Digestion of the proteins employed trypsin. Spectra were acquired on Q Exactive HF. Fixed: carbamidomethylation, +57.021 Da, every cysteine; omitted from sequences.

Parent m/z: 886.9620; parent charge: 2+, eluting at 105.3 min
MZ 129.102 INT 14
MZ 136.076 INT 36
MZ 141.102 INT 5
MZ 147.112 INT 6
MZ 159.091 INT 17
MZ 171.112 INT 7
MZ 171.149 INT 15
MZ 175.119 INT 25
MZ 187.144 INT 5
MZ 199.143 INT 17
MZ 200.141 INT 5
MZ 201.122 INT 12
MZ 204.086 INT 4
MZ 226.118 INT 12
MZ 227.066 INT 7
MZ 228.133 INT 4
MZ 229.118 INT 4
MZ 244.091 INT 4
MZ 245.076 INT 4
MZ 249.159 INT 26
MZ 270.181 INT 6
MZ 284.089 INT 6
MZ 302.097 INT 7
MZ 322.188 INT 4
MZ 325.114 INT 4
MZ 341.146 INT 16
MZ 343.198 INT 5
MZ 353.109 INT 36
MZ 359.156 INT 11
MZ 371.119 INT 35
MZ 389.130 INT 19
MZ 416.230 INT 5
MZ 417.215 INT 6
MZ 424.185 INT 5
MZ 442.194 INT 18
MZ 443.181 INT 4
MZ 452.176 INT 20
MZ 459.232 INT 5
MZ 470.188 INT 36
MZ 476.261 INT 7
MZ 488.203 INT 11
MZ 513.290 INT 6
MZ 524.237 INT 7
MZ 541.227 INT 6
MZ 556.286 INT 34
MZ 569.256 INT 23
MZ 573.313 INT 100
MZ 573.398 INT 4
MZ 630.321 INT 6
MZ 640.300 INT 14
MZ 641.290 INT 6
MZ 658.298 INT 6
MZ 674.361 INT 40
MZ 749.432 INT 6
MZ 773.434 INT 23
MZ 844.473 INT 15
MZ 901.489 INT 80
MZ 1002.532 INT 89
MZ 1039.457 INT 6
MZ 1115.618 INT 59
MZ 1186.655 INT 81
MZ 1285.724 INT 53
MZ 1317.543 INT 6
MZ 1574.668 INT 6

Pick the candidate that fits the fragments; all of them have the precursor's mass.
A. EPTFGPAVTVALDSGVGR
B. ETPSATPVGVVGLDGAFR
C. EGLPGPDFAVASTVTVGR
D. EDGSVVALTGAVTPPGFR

D
b and y ions matched: 1 for A, 3 for B, 1 for C and 17 for D.

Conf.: 99%
Annotation:
171.112,internal VA
171.149,internal VV-CO
175.119,y1
199.143,internal VV
201.122,internal VT
227.066,b2-H2O
228.133,internal GAV
245.076,b2
270.181,internal VVA
284.089,b3-H2O
302.097,b3
322.188,y2
343.198,internal GSVV
359.156,internal DGSV
371.119,b4-H2O
389.130,b4
459.232,y4-NH3
470.188,b5-H2O
476.261,y4
488.203,b5
556.286,y5-NH3
569.256,b6-H2O
573.313,y5
640.300,b7-H2O
658.298,b7
674.361,y6
773.434,y7
844.473,y8
901.489,y9
1002.532,y10
1115.618,y11
1186.655,y12
1285.724,y13